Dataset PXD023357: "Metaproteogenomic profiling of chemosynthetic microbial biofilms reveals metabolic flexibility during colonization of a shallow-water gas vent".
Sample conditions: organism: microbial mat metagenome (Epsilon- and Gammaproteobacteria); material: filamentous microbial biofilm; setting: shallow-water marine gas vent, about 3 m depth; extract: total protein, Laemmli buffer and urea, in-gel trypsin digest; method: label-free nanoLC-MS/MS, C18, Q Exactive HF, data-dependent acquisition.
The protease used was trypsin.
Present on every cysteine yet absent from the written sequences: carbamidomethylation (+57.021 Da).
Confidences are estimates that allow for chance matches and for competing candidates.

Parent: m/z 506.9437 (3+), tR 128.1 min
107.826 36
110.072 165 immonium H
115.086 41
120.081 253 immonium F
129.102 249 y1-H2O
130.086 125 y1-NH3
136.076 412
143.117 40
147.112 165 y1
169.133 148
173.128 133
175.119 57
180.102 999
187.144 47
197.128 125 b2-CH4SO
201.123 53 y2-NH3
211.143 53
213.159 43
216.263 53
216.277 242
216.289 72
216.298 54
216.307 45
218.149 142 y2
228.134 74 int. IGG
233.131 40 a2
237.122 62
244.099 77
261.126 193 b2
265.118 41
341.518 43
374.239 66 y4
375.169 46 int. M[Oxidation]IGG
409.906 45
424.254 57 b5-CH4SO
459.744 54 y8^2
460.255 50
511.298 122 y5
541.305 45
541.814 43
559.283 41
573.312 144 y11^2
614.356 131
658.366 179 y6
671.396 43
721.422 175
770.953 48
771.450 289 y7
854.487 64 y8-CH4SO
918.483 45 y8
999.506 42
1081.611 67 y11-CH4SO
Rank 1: LM[Oxidation]IGGLM[Oxidation]LFHGVAK
Reliability: almost certain, 99%
Other possibilities: none
Formula: C69H115N17O17S2
Error: -0.4 ppm
Bond coverage: 9 of 13
Order not shown by the fragments: L1-M2, G4-L6, G11-V12